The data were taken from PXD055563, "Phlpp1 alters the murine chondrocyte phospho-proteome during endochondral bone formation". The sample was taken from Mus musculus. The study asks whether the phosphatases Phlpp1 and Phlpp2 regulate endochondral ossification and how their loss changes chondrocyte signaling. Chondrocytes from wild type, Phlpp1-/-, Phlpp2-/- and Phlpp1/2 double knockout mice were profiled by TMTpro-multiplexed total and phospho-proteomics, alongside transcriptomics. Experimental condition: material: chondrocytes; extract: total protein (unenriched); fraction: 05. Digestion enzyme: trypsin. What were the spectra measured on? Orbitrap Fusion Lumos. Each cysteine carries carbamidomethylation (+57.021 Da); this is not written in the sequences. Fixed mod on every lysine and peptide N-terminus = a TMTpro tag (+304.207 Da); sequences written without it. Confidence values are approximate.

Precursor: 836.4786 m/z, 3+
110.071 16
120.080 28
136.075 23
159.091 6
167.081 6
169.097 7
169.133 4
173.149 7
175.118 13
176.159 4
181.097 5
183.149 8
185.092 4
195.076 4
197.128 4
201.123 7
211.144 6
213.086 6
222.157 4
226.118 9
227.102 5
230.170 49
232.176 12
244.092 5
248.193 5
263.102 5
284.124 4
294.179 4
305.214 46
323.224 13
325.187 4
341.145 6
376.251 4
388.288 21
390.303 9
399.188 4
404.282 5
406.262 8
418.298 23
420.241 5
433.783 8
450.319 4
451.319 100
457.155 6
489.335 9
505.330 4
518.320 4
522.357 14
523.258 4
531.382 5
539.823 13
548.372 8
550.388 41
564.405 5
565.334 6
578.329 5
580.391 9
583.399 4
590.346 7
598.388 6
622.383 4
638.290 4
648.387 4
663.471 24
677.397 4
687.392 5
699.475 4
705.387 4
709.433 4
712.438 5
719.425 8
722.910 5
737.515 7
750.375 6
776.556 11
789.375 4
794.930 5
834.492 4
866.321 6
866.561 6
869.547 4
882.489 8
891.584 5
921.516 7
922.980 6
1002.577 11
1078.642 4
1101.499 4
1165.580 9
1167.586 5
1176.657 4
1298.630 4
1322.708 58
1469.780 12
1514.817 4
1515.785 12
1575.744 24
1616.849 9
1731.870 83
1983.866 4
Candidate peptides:
* KEPDEDFFDILVK	almost certain, 99%
Formula: C98[13C]21H186N18[15N]6O33; Precursor mass error: -0.0 ppm; Share of listed intensity explained: 44%; Bond coverage: 10 of 12; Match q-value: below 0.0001; Protein match: G-protein-signaling modulator 2 (Gpsm2, Q8VDU0); Position in protein: 591-603; Species: Mus musculus; Observed mass: 2506.414 Da; Order taken from the database: P3-D4, E5-D6
Marked peaks: 451.319: y1, 1731.870: b9, 1322.708: b6, 305.214: intact tag, 550.388: y2, 120.080: imm F, 663.471: y3, 539.823: b4++, 1469.780: b7, 776.556: y4, 1616.849: b8, 433.783: b2++, 737.515: b1, 457.155: int. PDED, 866.561: b2, 922.980: b10++, 891.584: y5, 1078.642: b4, 523.258: int. FFDI